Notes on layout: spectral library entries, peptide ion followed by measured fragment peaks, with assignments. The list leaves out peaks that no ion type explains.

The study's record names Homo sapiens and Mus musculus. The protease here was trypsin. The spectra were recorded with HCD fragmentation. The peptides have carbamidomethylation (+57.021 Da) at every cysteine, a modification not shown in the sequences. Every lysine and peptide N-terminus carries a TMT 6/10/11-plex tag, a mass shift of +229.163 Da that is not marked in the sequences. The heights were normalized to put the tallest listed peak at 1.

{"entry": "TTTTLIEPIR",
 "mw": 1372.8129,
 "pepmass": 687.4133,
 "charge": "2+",
 "msms": [[385.256, 1.00, "y3"], [747.447, 0.77, "b5"], [175.119, 0.75, "y1"], [230.170, 0.73, "tag ion"], [989.572, 0.56, "b7"], [368.230, 0.50, "y3-17"], [860.530, 0.40, "b6"], [634.362, 0.39, "b4"], [1043.612, 0.26, "y9"], [331.218, 0.24, "b1"], [678.407, 0.23, "parent-18^2"], [183.149, 0.20, "internal-PI-28"], [211.144, 0.16, "internal-PI"], [303.223, 0.16, "a1"], [942.562, 0.15, "y8"], [533.314, 0.14, "b3"], [841.513, 0.14, "y7"], [616.354, 0.13, "b4-18"], [271.177, 0.12, "y2-17"], [432.267, 0.11, "b2"], [729.434, 0.10, "b5-18"], [158.092, 0.10, "y1-17"], [719.451, 0.09, "a5"], [627.385, 0.09, "y5"], [514.298, 0.09, "y4"]]}
Probability: 99%